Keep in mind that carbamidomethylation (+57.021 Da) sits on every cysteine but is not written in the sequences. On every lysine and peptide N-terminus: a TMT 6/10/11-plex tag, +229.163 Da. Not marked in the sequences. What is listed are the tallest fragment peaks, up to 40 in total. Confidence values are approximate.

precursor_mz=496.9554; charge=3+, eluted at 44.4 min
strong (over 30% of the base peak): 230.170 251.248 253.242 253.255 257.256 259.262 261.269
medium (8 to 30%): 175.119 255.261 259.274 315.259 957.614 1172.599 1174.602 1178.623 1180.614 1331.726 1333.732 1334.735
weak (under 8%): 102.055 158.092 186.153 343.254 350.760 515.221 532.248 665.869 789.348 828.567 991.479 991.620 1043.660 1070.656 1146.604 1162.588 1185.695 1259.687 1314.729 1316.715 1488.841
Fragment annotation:
mz,ion
175.12,y1 +R
532.25,y4 +NNE
789.35,y6 +QE
1146.60,y7 +K
343.25,b1 +I
350.76,b2++ +K
828.57,b3 +Q
957.61,b4 +E
1185.70,b6 +NN
1314.73,b7 +E
158.09,y1-NH3
515.22,y4-NH3
315.26,a1
102.06,immonium E
230.17,tag ion
Call: IKQENNER, 90%
Error: -1.2 ppm
Cleavages seen: 6 of 7
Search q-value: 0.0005
Protein: Actinin alpha (MGAL_10B074205, A0A8B6H3U1)
Taxon: Mytilus galloprovincialis
Stretches of unproven order: none

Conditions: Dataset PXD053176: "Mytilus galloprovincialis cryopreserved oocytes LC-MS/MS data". The sample is from Mytilus galloprovincialis. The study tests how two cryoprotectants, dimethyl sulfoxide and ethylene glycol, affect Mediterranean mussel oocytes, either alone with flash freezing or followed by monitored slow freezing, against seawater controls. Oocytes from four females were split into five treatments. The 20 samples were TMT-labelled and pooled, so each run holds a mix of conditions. Conditions of this sample: material: oocytes; multiplexed conditions: seawater control, DMSO 1.5 M, ethylene glycol 1.5 M, each cryoprotectant with flash freezing or monitored slow freezing; fraction: 4. Cleaved with trypsin. The mass spectrometer was LTQ Orbitrap Elite.